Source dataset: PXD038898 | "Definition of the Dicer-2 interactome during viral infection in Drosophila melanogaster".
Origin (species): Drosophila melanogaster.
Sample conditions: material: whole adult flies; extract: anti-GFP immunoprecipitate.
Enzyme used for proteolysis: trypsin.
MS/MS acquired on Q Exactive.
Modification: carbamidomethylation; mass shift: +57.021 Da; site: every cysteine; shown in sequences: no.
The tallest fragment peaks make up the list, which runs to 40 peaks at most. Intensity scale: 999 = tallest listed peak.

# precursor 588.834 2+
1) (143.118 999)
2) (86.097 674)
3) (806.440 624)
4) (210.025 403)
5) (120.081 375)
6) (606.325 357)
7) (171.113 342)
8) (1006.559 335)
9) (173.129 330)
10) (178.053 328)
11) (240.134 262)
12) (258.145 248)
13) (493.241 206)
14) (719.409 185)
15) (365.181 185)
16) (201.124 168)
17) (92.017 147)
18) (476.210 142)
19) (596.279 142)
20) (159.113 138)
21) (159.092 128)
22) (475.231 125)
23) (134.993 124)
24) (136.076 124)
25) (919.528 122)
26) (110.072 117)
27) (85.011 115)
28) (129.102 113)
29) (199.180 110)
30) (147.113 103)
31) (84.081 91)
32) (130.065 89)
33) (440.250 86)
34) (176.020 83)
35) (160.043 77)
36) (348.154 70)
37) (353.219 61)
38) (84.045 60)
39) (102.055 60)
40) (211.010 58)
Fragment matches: 84.045 = imm(Q-NH3), 84.081 = imm(K-NH3), 86.097 = imm(L/I), 129.102 = y_1-H2O, 143.118 = a_2, 147.113 = y_1, 159.092 = imm(W), 171.113 = b_2, 173.129 = int(IS-CO), 201.124 = int(IS), 240.134 = b_3-H2O, 258.145 = b_3, 348.154 = y_2-NH3, 353.219 = b_4-H2O, 365.181 = y_2, 440.250 = b_5-H2O, 475.231 = y_3-H2O, 476.210 = y_3-NH3, 493.241 = y_3, 606.325 = y_4, 719.409 = y_5, 806.440 = y_6, 919.528 = y_7, 1006.559 = y_8
Proposed peptide: GISLSLIQW[+31.9898]K (90%)
Modified residues: dioxidation on W9; Calculated mass: 1175.6550 Da; Bonds covered: 8 of 9; Precursor neutral mass: 1175.653 Da; Residues whose order the peaks leave open: G1-I2